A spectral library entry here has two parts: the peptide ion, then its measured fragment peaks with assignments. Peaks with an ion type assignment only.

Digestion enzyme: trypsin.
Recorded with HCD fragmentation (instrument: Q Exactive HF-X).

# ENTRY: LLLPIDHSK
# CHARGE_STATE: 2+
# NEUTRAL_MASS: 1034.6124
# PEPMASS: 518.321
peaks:
110.073	0.18 "imm H"
129.104	0.24 "y1-H2O"
130.088	0.08 "y1-NH3"
147.115	0.15 "y1"
199.183	0.80 "a2"
227.178	0.97 "b2"
348.692	0.39 "y6++"
371.207	0.17 "y3"
405.235	0.12 "y7++"
486.236	0.10 "y4"
550.269	0.08 "internal-PIDHS"
599.324	0.10 "y5"
678.366	0.11 "y6-H2O"
696.376	1.00 "y6"
809.462	0.28 "y7"
$$$$
Confidence: 99%